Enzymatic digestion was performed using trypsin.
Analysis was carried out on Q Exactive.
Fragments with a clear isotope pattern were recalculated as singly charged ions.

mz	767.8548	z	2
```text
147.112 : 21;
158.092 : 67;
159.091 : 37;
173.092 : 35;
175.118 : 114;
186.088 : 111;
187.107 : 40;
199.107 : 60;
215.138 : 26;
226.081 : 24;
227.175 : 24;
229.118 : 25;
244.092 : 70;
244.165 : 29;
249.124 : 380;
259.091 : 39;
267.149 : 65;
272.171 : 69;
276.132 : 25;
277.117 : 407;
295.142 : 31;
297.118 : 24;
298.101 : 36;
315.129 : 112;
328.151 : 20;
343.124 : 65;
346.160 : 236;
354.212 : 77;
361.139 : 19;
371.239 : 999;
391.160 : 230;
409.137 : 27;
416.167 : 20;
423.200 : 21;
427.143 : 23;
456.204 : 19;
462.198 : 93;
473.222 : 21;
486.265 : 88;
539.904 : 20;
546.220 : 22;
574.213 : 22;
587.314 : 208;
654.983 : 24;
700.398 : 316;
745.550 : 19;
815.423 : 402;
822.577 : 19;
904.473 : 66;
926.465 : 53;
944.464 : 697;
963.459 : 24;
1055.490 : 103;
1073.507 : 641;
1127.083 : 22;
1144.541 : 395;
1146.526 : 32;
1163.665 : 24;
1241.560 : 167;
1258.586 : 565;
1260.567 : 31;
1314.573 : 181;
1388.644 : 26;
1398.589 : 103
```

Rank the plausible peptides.
FENAEEDLTDPVR
Match confidence: firm, 99%

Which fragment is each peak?
- 158.092: y1-NH3+
- 175.118: y1+
- 186.088: internal-NA
- 215.138: internal-LT
- 226.081: internal-EN-H2O
- 229.118: internal-DL
- 244.092: internal-EN
- 249.124: a2+
- 259.091: internal-EE
- 277.117: b2+
- 297.118: internal-ENA-H2O
- 315.129: internal-ENA
- 354.212: y3-NH3+
- 371.239: y3+
- 391.160: b3+
- 462.198: b4+
- 486.265: y4+
- 574.213: b5-NH3+
- 587.314: y5+
- 700.398: y6+
- 815.423: y7+
- 944.464: y8+
- 1055.490: y9-H2O+
- 1073.507: y9+
- 1144.541: y10+
- 1241.560: y11-NH3+
- 1258.586: y11+

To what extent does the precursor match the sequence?
Calculation gives m/z 767.8546, hence an error of +0.2 ppm.

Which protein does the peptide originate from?
Spectrin alpha chain, non-erythrocytic 1 (SPTAN1, Q13813), residues 2107 to 2119.

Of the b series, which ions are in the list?
b2, b3 and b4.

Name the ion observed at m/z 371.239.
The peak at m/z 371.239 is y3+: the last 3 residues (PVR), charge 1+.